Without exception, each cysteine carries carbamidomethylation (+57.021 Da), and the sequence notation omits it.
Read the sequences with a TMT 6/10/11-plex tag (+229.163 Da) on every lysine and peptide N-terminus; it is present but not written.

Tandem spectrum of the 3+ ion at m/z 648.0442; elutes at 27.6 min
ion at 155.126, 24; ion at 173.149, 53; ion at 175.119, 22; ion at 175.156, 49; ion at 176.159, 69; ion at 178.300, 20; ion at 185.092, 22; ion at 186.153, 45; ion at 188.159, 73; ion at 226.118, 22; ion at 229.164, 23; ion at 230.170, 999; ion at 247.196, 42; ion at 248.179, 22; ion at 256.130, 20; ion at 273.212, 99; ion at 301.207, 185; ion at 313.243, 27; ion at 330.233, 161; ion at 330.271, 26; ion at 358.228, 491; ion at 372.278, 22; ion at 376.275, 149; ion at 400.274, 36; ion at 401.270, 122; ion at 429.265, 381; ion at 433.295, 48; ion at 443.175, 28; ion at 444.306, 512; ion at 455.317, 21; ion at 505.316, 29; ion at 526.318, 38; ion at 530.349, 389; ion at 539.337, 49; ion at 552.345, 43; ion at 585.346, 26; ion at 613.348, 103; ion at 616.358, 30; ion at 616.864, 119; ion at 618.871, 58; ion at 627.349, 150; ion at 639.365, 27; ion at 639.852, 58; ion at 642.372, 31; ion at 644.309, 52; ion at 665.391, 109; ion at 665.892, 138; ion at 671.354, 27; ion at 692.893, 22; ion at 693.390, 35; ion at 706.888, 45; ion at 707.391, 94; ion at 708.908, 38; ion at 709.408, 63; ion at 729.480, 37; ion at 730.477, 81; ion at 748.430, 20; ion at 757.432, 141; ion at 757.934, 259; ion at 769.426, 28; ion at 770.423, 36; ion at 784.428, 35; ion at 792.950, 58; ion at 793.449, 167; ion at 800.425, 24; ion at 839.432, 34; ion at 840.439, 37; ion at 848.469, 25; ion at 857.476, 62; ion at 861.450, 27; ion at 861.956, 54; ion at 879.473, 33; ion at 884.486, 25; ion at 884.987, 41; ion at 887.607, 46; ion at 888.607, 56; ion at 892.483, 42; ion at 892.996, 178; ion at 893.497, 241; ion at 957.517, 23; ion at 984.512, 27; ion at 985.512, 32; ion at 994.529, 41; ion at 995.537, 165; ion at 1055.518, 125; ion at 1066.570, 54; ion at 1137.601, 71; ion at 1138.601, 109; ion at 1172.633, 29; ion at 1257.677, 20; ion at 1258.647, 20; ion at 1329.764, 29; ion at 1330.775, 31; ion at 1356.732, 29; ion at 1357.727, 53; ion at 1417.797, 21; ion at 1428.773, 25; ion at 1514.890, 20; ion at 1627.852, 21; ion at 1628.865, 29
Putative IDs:
1) QAPSPETDKPGK: secure
Modified residues: only the fixed ones | Molecular formula: C77[13C]12H147N18[15N]3O26 | Calculated monoisotopic mass: 1941.1140 Da | Precursor error: -1.6 ppm | Protein match: RAB6-interacting golgin (Gorab, Q8BRM2) | Species: Mus musculus | Measured neutral mass: 1941.111 Da | Residues whose order the peaks leave open: T7-D8
Labelled peaks:
376.275,y_1 +K
433.295,y_2 +G
530.349,y_3 +P
887.607,y_4 +K
444.306,y_4^2
552.345,y_6^2 +TD
616.864,y_7^2 +E
1329.764,y_8 +P
665.391,y_8^2
708.908,y_9^2 +S
757.432,y_10^2 +P
792.950,y_11^2 +A
358.228,b_1 +Q
429.265,b_2 +A
526.318,b_3 +P
613.348,b_4 +S
1055.518,b_8
706.888,b_9^2 +K
748.430,y_10-H2O^2
330.233,a_1
401.270,a_2
642.372,p-NH3^3
256.130,internal-APS
443.175,internal-PETD
230.170,cleaved tag
665.892,y_8^2+i
709.408,y_9^2+i
757.934,y_10^2+i
1330.775,y_8+i

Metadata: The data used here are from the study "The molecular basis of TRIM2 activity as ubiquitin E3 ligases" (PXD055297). The study's record names Homo sapiens and Mus musculus. Recorded for this sample: method: TMT isobaric labelling, high pH reversed-phase fractionation, nanoLC-MS/MS DDA; fraction: fraction 11. The proteins were cleaved with trypsin. Fragmentation by HCD.